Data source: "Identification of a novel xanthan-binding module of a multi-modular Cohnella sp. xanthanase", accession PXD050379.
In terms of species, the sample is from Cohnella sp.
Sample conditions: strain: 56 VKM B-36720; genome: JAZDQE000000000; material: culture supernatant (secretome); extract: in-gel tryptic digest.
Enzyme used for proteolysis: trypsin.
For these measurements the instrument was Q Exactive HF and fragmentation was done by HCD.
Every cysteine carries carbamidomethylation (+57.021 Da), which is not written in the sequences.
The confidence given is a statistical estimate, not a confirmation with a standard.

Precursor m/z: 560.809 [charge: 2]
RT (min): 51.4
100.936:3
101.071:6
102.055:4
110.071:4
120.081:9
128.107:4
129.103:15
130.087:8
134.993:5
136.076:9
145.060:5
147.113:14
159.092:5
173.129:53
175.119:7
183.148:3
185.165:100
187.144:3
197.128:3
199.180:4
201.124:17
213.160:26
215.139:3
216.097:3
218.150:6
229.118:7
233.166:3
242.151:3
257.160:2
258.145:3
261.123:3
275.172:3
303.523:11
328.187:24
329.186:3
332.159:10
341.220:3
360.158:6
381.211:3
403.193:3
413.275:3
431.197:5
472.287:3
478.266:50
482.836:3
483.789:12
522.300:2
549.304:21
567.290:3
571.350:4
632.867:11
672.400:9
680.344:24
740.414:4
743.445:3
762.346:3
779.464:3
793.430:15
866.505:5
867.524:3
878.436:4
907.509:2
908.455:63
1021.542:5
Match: VIDLMAPYAK
How sure: 99%
Mods: none; Calculated mass: 1119.5998 Da; Intensity explained: 65%; Bond coverage: 9 of 9; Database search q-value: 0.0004; From protein: ATP synthase subunit beta (atpD, A0ABT6TWT1); Protein positions: 136-145; Neutral mass: 1119.603 Da; Order not shown by the fragments: none
Peak assignments: {"y1-H2O": 129.103, "y1-NH3": 130.087, "immonium Y": 136.076, "y1": 147.113, "a2": 185.165, "y2-NH3": 201.124, "b2": 213.160, "y2": 218.150, "ID internal": 229.118, "PY internal": 261.123, "b3": 328.187, "y6-NH3++": 332.159, "DLM internal": 360.158, "y3": 381.211, "DLMA internal": 431.197, "y4": 478.266, "y5": 549.304, "y6": 680.344, "y7": 793.430, "y8": 908.455, "y9": 1021.542}